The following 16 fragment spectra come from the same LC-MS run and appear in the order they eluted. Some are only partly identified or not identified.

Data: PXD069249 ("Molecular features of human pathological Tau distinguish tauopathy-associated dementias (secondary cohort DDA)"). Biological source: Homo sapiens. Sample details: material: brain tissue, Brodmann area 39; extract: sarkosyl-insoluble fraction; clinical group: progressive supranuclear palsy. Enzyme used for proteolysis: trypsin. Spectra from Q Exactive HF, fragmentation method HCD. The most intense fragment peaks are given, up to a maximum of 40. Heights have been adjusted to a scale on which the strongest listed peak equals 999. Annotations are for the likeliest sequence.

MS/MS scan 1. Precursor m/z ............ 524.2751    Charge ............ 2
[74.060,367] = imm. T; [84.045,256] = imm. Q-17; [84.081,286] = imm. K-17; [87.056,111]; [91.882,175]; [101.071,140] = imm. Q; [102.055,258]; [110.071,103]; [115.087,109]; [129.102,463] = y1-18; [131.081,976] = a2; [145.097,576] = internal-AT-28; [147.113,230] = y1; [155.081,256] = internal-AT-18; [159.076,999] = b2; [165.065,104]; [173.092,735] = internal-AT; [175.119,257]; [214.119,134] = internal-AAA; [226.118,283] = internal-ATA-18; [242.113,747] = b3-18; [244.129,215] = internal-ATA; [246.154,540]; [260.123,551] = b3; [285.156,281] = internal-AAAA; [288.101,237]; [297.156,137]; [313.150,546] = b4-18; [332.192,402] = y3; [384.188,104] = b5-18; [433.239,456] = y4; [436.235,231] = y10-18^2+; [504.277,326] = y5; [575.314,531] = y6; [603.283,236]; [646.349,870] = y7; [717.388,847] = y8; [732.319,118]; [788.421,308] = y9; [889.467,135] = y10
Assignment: SATAAAAATGQK
Conf.: 99%
Could also be: none found
PTMs: none | Elemental formula: C42H74N14O17 | Protein match: BTB/POZ domain-containing protein 8 (BTBD8, Q5XKL5) | Protein's organism: Homo sapiens

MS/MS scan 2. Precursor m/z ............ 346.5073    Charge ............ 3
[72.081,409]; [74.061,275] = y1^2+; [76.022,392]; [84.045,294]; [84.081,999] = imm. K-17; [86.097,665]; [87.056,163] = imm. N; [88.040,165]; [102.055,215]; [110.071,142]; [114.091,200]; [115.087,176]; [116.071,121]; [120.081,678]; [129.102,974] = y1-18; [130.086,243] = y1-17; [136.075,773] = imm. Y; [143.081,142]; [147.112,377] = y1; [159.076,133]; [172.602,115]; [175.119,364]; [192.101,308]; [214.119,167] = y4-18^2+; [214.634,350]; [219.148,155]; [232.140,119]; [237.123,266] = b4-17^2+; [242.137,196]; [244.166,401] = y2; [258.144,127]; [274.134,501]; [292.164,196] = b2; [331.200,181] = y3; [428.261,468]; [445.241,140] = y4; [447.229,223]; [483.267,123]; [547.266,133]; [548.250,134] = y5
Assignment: KYPTCNSPK
Conf.: 99%
Could also be: none found
PTMs: none | Elemental formula: C45H72N12O14S | Protein match: Receptor-type tyrosine-protein phosphatase zeta (PTPRZ1, P23471) | Protein's organism: Homo sapiens

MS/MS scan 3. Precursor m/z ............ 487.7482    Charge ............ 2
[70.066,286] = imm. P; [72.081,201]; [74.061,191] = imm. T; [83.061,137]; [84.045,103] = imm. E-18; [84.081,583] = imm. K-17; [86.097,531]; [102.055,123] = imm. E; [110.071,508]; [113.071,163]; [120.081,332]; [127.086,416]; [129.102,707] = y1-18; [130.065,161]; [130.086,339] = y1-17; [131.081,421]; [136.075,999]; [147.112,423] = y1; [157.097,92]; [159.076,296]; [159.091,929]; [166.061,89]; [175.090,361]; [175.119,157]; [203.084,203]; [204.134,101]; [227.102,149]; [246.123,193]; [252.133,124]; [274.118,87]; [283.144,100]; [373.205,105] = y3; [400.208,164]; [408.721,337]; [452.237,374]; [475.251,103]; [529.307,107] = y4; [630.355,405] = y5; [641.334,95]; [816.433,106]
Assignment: QESTRPEK
Conf.: 90%
Could also be: none found
PTMs: none | Elemental formula: C39H67N13O16 | Protein match: Tripartite motif-containing protein 55 (TRIM55, Q9BYV6) | Protein's organism: Homo sapiens

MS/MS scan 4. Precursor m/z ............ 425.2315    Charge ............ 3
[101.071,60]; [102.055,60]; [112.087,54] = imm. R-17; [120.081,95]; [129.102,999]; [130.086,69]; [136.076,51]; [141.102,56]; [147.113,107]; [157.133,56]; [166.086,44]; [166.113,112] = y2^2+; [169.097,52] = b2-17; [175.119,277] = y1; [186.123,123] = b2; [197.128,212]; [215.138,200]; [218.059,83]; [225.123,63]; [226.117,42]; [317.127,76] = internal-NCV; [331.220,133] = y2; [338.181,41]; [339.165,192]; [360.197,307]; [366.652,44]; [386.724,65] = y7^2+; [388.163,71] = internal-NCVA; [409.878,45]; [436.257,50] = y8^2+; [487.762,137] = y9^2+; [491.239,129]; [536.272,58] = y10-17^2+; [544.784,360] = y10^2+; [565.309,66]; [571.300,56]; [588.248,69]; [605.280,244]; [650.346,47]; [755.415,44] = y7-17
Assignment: GKNCVAIAADRR
Conf.: 99%
Could also be: none found
PTMs: none | Elemental formula: C51H92N20O16S | Protein match: Proteasome subunit beta type-3 (PSMB3, P49720) | Protein's organism: Homo sapiens

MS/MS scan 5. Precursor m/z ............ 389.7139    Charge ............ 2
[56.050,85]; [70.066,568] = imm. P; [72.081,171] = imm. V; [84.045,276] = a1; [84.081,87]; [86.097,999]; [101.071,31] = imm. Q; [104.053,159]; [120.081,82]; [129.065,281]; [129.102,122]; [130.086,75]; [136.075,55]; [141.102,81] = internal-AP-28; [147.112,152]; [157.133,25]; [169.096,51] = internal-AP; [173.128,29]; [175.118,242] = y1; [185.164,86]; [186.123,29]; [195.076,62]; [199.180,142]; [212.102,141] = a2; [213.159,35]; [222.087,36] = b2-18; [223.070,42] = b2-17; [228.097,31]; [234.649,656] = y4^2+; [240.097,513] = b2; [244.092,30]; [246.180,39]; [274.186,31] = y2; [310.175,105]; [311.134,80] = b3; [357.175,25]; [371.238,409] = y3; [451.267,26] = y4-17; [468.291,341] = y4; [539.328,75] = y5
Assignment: [Gln->pyro-Glu]-QQAPPVR
Conf.: 99%
Could also be: none found
PTMs: cyclisation to pyroglutamate on the N-terminus | Elemental formula: C34H55N11O10 | Protein match: Dihydropyrimidinase-related protein 2 (DPYSL2, Q16555) | Protein's organism: Homo sapiens

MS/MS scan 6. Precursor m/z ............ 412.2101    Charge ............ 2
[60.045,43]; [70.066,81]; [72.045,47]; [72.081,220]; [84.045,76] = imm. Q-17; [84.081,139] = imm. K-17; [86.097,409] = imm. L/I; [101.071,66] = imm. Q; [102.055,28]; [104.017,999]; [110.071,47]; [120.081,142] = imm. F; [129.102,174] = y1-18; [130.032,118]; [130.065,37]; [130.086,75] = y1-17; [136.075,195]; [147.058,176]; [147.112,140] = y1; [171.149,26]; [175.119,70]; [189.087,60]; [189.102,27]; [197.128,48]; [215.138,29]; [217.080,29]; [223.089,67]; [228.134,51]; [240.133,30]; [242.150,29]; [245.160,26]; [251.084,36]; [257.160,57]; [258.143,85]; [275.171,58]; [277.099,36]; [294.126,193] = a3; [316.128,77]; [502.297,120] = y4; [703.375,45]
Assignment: AFCNQLK
Conf.: 55%
Could also be: AFCNLQK (confidence 25%); something else (confidence 20%)
These differ by one swap of neighbours.

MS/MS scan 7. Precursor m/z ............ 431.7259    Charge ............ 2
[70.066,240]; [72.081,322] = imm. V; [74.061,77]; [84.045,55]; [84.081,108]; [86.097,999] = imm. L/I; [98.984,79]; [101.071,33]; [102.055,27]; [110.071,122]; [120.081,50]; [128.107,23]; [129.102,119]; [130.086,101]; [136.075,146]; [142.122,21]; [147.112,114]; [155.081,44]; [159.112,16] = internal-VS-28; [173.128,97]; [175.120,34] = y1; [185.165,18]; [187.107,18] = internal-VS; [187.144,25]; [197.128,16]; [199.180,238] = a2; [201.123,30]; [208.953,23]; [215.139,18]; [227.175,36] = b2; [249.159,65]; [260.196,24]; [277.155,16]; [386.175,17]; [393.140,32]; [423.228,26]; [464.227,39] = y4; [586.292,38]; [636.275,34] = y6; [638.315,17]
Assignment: LLGDVSCR
Conf.: 75%
Could also be: something else (confidence 25%)

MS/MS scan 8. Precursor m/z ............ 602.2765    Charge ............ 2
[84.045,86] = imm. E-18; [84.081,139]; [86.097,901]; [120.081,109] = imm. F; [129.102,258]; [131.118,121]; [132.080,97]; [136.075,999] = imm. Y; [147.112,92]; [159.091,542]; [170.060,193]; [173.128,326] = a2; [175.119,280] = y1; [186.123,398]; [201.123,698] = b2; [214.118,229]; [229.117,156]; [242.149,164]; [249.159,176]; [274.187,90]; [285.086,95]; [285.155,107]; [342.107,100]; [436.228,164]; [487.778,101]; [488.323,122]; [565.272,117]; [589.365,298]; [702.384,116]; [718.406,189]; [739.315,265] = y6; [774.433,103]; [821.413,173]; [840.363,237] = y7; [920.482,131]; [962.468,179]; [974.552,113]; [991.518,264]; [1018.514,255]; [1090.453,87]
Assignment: VTYTEFCQGR
Conf.: 90%
Could also be: none found
PTMs: none | Elemental formula: C52H78N14O17S | Protein match: RNA N(6)-adenosine-methyltransferase METTL16 (METTL16, Q86W50) | Protein's organism: Homo sapiens
Probable co-eluting peptide: NVAVTVEYGPR (2+, m/z 602.82): b2 = 214.118, b3 = 285.155, y7 = 821.413, y8 = 920.482, y9 = 991.518

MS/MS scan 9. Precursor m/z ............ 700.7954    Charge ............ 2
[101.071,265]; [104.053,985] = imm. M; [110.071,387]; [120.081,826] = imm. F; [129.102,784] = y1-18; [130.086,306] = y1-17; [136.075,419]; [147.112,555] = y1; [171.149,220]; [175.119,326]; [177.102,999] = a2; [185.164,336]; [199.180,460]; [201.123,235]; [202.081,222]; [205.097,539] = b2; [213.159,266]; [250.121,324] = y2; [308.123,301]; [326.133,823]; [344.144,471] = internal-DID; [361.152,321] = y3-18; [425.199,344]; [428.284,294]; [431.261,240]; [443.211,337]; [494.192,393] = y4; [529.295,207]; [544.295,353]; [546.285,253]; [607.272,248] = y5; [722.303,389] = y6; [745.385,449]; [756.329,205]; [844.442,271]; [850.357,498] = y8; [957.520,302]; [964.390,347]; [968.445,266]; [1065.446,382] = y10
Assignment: GFMTNGADIDECK
Conf.: 99%
Could also be: none found
PTMs: none | Elemental formula: C57H89N15O22S2 | Protein match: Fibrillin-1 (FBN1, P35555) | Protein's organism: Homo sapiens

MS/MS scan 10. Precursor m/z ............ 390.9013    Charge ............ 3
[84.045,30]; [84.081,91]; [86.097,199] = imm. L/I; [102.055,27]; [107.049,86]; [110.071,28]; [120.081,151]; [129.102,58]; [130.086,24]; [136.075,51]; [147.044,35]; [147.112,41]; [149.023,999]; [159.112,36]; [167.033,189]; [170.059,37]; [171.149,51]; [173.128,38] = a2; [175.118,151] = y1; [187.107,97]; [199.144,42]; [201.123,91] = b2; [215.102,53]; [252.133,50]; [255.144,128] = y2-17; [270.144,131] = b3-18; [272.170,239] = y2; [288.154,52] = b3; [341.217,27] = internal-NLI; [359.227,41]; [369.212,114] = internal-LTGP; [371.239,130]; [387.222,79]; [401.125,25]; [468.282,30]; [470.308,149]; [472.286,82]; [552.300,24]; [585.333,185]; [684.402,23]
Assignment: TVSNLILTGPR
Conf.: 60%
Could also be: something else (confidence 40%)

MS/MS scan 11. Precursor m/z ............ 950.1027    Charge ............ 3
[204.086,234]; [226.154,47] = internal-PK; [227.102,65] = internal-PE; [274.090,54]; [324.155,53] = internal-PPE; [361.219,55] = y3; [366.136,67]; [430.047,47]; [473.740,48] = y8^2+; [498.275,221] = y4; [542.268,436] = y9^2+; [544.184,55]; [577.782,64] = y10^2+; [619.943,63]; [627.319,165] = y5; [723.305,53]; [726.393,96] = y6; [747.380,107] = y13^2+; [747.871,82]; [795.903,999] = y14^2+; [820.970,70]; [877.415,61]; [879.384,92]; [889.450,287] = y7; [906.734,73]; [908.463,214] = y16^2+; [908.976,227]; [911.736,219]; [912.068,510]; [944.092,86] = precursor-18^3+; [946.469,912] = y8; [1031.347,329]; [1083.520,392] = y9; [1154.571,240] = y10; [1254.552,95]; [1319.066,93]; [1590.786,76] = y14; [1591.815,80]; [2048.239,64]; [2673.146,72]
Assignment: LPECEADDGCPKPPEIAHGYVEHSVR
Conf.: 90%
Could also be: none found
PTMs: none | Elemental formula: C122H186N34O41S2 | Protein match: Haptoglobin (HP, P00738) | Protein's organism: Homo sapiens

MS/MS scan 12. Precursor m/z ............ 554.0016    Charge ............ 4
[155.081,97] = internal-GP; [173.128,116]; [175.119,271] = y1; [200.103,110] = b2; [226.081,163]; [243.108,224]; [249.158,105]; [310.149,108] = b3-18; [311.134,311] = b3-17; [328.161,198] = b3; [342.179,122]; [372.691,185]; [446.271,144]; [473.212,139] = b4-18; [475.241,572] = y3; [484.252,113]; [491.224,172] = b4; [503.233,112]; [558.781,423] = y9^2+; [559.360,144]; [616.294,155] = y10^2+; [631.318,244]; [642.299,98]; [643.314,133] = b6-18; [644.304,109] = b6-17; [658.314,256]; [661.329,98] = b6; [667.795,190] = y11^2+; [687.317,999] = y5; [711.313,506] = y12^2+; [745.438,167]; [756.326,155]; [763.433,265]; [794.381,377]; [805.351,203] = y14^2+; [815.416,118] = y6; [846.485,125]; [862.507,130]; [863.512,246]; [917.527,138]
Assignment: QAQYLGMSCDGPFKPDHYR
Conf.: 99%
Could also be: none found
PTMs: none | Elemental formula: C97H141N27O29S2 | Protein match: Adenosylhomocysteinase (AHCY, P23526) | Protein's organism: Homo sapiens

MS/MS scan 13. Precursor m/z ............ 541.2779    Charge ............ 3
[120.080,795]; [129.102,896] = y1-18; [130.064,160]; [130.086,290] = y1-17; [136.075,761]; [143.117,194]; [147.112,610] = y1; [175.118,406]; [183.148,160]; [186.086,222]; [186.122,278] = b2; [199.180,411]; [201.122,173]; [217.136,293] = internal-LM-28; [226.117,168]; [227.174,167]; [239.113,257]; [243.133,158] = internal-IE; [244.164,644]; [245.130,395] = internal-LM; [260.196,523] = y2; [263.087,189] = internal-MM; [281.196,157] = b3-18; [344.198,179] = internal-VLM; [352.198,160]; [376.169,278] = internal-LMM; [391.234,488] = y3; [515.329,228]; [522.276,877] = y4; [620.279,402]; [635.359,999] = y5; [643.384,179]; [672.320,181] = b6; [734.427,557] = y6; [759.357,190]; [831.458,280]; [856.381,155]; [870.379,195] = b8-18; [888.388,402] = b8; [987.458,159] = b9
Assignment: GKIEEDSEVLMMIK
Conf.: 99%
Could also be: none found
PTMs: none | Elemental formula: C69H120N16O24S2 | Protein match: Protein CutA (CUTA, O60888) | Protein's organism: Homo sapiens

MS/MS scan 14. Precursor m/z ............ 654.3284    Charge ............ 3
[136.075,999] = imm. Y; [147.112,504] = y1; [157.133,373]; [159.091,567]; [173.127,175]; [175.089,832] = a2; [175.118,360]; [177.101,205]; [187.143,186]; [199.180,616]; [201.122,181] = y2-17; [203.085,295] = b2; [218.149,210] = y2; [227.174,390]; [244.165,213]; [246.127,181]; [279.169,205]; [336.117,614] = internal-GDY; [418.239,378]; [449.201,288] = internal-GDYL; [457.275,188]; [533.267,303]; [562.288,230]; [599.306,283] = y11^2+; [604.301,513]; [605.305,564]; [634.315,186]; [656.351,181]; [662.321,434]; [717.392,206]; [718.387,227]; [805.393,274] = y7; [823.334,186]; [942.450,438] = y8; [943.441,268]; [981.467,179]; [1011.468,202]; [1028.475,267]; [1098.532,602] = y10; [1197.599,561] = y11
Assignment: AMGDYLIVGVHTDEEIAK
Conf.: 90%
Could also be: none found
PTMs: none | Elemental formula: C86H137N21O29S | Protein match: Ethanolamine-phosphate cytidylyltransferase (PCYT2, Q99447) | Protein's organism: Homo sapiens

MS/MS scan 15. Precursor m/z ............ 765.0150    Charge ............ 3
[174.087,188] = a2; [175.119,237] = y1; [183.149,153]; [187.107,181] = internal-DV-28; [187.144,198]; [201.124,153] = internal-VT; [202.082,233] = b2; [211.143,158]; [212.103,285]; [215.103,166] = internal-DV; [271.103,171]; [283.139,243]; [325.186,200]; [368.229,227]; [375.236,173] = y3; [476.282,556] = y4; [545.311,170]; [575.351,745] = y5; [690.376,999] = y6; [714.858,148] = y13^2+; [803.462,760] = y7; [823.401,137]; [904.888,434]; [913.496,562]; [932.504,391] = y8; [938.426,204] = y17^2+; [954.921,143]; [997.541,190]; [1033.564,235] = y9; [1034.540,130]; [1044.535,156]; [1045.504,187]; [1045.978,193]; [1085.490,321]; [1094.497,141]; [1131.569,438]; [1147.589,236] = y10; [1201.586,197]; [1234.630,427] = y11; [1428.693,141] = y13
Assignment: NSCIVCNMGHSNTEIDVTSLR
Conf.: 99%
Could also be: none found
PTMs: none | Elemental formula: C91H153N29O34S3 | Protein match: S-adenosylhomocysteine hydrolase-like protein 1 (AHCYL1, O43865) | Protein's organism: Homo sapiens

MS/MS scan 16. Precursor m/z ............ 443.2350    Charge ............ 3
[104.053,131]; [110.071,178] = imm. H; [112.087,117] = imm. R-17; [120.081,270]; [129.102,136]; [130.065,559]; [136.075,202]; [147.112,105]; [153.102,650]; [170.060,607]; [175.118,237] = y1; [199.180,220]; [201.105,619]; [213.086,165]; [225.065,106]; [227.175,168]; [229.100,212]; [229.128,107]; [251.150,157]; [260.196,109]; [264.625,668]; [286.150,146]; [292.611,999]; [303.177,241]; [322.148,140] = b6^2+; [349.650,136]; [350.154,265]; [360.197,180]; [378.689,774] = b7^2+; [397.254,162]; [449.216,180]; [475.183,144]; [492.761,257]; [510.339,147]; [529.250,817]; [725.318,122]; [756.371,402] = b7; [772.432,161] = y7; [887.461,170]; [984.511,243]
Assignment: TTLHCSLGRPSR
Conf.: 55%
Could also be: something else (confidence 45%)
Probable co-eluting peptide: IPMPDFDLHLK (3+, m/z 442.57): y1 = 147.112, y2 = 260.196, y3 = 397.254, y4 = 510.339, y7 = 887.461, y8 = 984.511